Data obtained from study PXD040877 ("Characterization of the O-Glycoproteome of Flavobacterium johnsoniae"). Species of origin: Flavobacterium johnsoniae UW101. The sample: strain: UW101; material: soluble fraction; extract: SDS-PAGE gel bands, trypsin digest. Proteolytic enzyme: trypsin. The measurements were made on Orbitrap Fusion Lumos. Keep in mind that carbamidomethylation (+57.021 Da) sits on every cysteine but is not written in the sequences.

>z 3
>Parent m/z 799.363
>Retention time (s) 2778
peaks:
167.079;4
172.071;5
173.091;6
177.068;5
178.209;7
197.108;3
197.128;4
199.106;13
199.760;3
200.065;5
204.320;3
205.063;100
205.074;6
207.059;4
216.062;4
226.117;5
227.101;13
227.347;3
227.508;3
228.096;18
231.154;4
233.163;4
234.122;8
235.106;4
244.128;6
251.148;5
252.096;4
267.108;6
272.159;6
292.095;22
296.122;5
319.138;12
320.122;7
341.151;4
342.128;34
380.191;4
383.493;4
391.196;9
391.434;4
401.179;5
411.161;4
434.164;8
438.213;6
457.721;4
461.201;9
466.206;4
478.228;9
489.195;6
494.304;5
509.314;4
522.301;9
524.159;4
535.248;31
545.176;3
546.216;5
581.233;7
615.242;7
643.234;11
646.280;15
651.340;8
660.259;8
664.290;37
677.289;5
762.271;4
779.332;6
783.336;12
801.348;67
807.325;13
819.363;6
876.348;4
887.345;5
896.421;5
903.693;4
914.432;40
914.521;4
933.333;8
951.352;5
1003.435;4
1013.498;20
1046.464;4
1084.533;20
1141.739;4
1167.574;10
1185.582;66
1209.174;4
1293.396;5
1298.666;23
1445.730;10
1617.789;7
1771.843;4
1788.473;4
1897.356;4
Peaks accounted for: 244.128 [y(2) +D[Dehydrated]K]; 391.196 [y(3) +F]; 478.228 [y(4) +S]; 535.248 [y(5) +G]; 664.290 [y(6) +E]; 801.348 [y(7) +H]; 401.179 [y(7)^2]; 914.432 [y(8) +I]; 457.721 [y(8)^2]; 1013.498 [y(9) +V]; 1084.533 [y(10) +A]; 1185.582 [y(11) +T]; 1298.666 [y(12) +I]; 1445.730 [y(13) +F]; 205.063 [b(2) +M[Oxidation]G]; 292.095 [b(3) +S]; 951.352 [b(9)]; 226.117 [y(2)-H2O]; 227.101 [y(2)-NH3]; 461.201 [y(4)-NH3]; 646.280 [y(6)-H2O]; 783.336 [y(7)-H2O]; 896.421 [y(8)-H2O]; 1167.574 [y(11)-H2O]; 228.096 [b(3)-CH4SO]; 762.271 [b(7)-H2O]; 887.345 [b(9)-CH4SO]; 933.333 [b(9)-H2O]; 177.068 [a(2)]; 172.071 [internal GN]; 173.091 [internal TA]; 235.106 [internal SF]; 251.148 [internal IH]; 267.108 [internal HE]; 272.159 [internal TAV]; 319.138 [internal FGN]; 320.122 [internal DFG]; 342.128 [internal PED]; 380.191 [internal IHE]; 411.161 [internal HEGS]; 434.164 [internal DFGN]; 466.206 [internal FGNF]; 489.195 [internal PEDF]; 546.216 [internal PEDFG]; 660.259 [internal PEDFGN]
Ranked matches:
1. M[Oxidation]GSPEDFGNFITAVIHEGSFD[Dehydrated]K 0.90
Mods: oxidation on M1 and dehydration on D21
Calculated monoisotopic mass: 2395.0791 Da
Cleavages seen: 14 of 21
Protein's organism: Flavobacterium johnsoniae
Observed mass: 2395.067 Da
Order not fixed by the main ion series: M1-G2, P4-N9, D21-K22